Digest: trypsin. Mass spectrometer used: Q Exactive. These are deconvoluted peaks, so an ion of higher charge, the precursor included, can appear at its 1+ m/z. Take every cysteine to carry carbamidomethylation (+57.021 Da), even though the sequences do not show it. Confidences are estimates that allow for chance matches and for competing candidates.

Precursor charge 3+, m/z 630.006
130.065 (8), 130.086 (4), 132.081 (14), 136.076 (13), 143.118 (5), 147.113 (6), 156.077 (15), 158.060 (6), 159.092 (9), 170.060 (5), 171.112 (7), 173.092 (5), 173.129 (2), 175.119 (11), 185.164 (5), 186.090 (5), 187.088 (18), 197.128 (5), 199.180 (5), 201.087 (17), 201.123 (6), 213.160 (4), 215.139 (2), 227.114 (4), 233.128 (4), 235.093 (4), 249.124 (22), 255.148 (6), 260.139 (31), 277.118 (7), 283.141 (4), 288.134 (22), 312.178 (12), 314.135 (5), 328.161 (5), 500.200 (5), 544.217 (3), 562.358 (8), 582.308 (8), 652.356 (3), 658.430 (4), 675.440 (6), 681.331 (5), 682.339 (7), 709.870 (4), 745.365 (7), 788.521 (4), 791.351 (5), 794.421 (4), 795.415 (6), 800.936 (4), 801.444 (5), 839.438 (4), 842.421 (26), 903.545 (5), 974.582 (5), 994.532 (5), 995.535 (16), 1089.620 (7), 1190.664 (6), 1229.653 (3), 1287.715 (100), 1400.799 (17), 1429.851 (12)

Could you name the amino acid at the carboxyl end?
Lysine (K)

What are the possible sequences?
#1 TWAELPTDADLLSTVKK - 98%

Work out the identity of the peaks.
130.086 y1-NH3, 147.113 y1, 159.092 immonium W, 260.139 a2, 288.134 b2, 314.135 internal-PTD, 500.200 internal-PTDAD, 562.358 y5, 675.440 y6, 788.521 y7, 800.936 y15++, 801.444 y15++ 13C, 903.545 y8, 974.582 y9, 1089.620 y10, 1190.664 y11, 1287.715 y12, 1400.799 y13

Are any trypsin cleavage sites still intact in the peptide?
Yes, 1; the enzyme did not cut after K16.

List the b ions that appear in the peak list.
b2.

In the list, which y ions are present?
y1, y5, y6, y7, y8, y9, y10, y11, y12, y13 and y15.